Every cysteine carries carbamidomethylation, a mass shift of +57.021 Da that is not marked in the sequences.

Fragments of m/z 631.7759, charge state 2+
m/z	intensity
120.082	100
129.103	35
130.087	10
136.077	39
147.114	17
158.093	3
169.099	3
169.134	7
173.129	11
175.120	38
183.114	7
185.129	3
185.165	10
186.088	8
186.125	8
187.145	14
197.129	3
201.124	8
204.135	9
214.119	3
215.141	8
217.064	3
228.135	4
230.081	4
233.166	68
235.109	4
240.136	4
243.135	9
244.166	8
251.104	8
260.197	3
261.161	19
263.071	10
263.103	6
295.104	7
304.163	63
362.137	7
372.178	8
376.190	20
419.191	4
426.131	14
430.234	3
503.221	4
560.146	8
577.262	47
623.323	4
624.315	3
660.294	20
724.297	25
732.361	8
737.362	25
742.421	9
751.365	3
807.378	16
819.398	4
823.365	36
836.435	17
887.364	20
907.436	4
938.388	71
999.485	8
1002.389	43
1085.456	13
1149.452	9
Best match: LFDYM(+15.99)GTDER
Confidence: 99%
Mods: oxidation on M5 | Elemental formula: C54H79N13O20S | Intensity explained: 64% | Order taken from the database: G6-T7
Peaks accounted for: 120.082 (F immonium), 136.077 (Y immonium), 158.093 (y1-NH3), 175.120 (y1), 233.166 (a2), 235.109 (internal-FD-CO), 261.161 (b2), 263.103 (internal-FD), 304.163 (y2), 376.190 (b3), 419.191 (y3), 577.262 (y5), 660.294 (y6-CH4SO), 724.297 (y6), 823.365 (y7-CH4SO), 887.364 (y7), 938.388 (y8-CH4SO), 1002.389 (y8), 1085.456 (y9-CH4SO), 1149.452 (y9)

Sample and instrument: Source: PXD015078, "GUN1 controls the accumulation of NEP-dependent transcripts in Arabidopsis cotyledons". Species: Arabidopsis thaliana. Soluble proteins from ground 6 DAS seedlings in HEPES buffer, short SDS-PAGE, in-gel trypsin digestion; nanoLC on a 40 cm C18 column, 60 min gradient, Q Exactive HF DDA (top 30). Sample conditions: strain: Col-0; genotype: wild type; material: seedlings (cotyledons); treatment: lincomycin; time: 6 days after sowing; extract: soluble protein fraction. Digestion enzyme: trypsin.